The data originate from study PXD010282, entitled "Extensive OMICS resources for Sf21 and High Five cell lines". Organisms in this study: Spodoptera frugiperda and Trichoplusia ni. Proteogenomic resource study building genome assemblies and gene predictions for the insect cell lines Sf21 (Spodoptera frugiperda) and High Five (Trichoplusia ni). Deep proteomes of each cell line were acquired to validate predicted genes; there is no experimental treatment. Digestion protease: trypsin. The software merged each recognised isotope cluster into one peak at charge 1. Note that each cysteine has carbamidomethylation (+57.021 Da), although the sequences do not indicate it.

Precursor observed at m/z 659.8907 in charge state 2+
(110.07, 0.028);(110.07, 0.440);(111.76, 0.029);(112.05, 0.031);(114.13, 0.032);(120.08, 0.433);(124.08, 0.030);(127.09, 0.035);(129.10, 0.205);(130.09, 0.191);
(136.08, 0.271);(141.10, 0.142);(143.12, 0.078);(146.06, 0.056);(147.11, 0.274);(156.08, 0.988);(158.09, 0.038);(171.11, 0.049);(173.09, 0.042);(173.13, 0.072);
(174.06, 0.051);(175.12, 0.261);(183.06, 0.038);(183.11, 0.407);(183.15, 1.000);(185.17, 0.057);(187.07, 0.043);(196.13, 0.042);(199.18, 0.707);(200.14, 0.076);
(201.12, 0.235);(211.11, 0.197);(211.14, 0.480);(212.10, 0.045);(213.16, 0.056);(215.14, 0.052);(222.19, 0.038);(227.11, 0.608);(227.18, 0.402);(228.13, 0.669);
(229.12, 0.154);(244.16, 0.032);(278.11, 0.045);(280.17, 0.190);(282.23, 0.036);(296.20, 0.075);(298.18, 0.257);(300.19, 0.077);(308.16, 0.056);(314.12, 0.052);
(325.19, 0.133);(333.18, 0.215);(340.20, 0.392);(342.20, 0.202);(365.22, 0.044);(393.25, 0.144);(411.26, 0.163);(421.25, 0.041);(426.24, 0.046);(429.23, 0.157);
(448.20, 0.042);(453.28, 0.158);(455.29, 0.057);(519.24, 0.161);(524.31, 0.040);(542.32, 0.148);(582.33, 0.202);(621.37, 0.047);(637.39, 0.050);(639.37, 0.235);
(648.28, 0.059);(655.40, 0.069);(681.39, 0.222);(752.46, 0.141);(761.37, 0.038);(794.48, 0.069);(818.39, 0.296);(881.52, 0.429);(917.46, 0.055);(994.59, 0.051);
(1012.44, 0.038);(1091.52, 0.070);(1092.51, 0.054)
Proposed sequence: INPLSLVEIIAH - 99%
Molecular formula: C61H103N15O17; Calculated mass: 1317.7656 Da; Error: +0.9 ppm; Backbone bonds with an ion: 10 of 11; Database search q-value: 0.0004; Observed mass: 1317.767 Da; Cleavage: one end was not made by the enzyme; Order not shown by the fragments: I1-N2
Interpreted peaks: {"immonium H": 110.07, "y1": 156.08, "a2": 200.14, "b2-NH3": 211.11, "y2": 227.11, "b2": 228.13, "internal-PLS-H2O": 280.17, "internal-PLS": 298.18, "internal-SLV": 300.19, "b3-NH3": 308.16, "b3": 325.19, "y3": 340.20, "internal-LVE": 342.20, "internal-PLSL": 411.26, "b4-NH3": 421.25, "internal-SLVE": 429.23, "y4": 453.28, "internal-LVEI": 455.29, "y5": 582.33, "b6-NH3": 621.37, "internal-PLSLVE": 639.37, "y6": 681.39, "y7": 794.48, "y8": 881.52, "y9": 994.59}